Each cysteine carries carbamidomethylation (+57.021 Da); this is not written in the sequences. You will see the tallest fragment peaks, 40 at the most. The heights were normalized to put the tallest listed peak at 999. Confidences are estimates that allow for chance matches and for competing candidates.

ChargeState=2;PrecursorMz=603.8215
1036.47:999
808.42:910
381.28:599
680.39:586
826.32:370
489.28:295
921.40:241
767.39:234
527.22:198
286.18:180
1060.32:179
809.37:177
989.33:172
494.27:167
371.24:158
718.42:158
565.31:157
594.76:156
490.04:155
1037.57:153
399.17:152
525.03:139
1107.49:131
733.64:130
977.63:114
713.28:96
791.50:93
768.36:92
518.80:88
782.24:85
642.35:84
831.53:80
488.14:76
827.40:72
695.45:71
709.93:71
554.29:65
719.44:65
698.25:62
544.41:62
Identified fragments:
m/z 1036.47: y9
m/z 808.42: y7
m/z 381.28: y3
m/z 680.39: y6
m/z 826.32: b8
m/z 921.40: y8
m/z 527.22: b5
m/z 286.18: b3
m/z 1060.32: b10
m/z 989.33: b9
m/z 494.27: y4
m/z 371.24: a4
m/z 565.31: y5
m/z 594.76: prec-18^2+
m/z 1037.57: y9 isotope
m/z 399.17: b4
m/z 1107.49: y10
m/z 713.28: b7
m/z 518.80: y9^2+
m/z 642.35: b6
m/z 827.40: b8 isotope
m/z 695.45: b7-18
m/z 554.29: y10^2+
Assignment: VADLQDAIYAK
Estimated confidence: confident, 99%
Elemental formula: C54H87N13O18
Theoretical neutral mass: 1205.6292 Da
Explained intensity: 74%
Backbone bonds with an ion: 10 of 10

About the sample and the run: The sample comes from Oryza sativa. Conditions of this sample: material: undifferentiated cultured cells; extract: tryptic digest. Digestion of the proteins employed trypsin. Measured on LTQ Orbitrap. Fragment m/z values are accurate only to about 0.5.